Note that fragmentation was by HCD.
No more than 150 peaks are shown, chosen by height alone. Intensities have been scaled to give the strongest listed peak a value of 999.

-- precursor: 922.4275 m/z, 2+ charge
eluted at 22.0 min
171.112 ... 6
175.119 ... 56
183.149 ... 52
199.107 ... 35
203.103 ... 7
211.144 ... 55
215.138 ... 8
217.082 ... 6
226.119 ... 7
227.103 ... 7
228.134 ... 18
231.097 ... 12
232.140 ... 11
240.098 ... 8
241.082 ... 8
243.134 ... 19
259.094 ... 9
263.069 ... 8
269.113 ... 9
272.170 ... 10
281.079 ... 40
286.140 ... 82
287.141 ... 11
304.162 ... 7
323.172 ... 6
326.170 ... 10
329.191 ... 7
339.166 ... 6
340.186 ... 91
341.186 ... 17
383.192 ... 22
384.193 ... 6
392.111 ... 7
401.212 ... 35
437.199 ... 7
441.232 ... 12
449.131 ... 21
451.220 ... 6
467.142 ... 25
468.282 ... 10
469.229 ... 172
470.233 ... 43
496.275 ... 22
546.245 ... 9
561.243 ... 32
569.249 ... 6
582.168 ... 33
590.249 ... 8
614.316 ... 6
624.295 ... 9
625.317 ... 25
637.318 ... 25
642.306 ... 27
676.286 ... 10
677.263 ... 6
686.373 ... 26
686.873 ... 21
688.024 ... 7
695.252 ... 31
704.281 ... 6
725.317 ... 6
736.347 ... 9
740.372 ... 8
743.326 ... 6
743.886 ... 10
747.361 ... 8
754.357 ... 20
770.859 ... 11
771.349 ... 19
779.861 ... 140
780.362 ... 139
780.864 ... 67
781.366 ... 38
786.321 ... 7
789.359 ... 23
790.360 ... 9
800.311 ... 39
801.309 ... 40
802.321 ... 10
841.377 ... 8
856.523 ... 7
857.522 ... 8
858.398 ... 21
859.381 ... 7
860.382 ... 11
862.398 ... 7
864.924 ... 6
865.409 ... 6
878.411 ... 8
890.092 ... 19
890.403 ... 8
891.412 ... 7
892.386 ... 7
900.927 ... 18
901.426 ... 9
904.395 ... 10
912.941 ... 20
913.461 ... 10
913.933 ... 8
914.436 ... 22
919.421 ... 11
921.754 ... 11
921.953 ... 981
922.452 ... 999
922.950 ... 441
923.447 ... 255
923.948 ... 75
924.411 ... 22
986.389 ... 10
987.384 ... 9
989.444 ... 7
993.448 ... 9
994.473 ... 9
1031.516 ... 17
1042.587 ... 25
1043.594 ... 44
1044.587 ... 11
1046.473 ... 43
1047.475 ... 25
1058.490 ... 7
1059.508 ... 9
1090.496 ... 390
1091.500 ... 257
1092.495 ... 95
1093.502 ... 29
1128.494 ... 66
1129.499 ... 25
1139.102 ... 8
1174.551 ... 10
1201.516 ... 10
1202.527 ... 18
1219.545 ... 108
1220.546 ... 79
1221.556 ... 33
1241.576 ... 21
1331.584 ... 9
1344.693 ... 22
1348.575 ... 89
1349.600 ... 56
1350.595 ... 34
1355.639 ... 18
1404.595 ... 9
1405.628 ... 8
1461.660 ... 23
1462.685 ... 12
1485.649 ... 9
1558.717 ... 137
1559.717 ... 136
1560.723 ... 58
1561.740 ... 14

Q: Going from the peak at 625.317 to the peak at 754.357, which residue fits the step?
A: Gap of 129.040 observed, consistent with residue mass 129.043 for glutamate (E).

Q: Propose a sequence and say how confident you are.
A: [Acetyl]-DKPLEEPAPTYC[Carbamidomethyl]PER (near certain, 99%)

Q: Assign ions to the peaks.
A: 175.119 is y1; 304.162 is y2; 401.212 is y3; 561.243 is y4; 993.448 is y8; 1090.496 is y9; 1219.545 is y10; 1348.575 is y11; 1461.660 is y12; 1558.717 is y13; 779.861 is y13²⁺; 286.140 is b2; 383.192 is b3; 496.275 is b4; 625.317 is b5; 754.357 is b6; 642.306 is b11²⁺; 770.859 is b13²⁺; 904.395 is y7-H2O; 1201.516 is y10-H2O; 1202.527 is y10-NH3; 771.349 is y13-NH3²⁺; 269.113 is b2-NH3; 736.347 is b6-H2O; 468.282 is a4; 171.112 is PT-CO internal; 183.149 is PL-CO internal; 199.107 is PT internal; 211.144 is PL internal; 215.138 is LE-CO internal; 227.103 is EP internal; 231.097 is EE-CO internal; 241.082 is EE-H2O internal; 243.134 is LE internal; 259.094 is EE internal; 340.186 is PLE internal; 469.229 is PLEE internal; 637.318 is PLEEPA internal; 287.141 is b2 iso1; 341.186 is PLE internal iso1; 384.193 is b3 iso1; 470.233 is PLEE internal iso1; 780.362 is y13²⁺ iso1; 780.864 is y13²⁺ iso2; 781.366 is y13²⁺ iso3; 1091.500 is y9 iso1; 1092.495 is y9 iso2; 1093.502 is y9 iso3; 1220.546 is y10 iso1; 1221.556 is y10 iso2; 1559.717 is y13 iso1; 1560.723 is y13 iso2

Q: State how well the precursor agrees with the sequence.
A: theoretical_mz=922.4302; error=-2.9 ppm.

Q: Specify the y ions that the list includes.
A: y1, y2, y3, y4, y8, y9, y10, y11, y12 and y13.

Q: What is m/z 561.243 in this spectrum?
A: You are looking at y4 at m/z 561.243, which corresponds to the last 4 residues (CPER), charge 1+.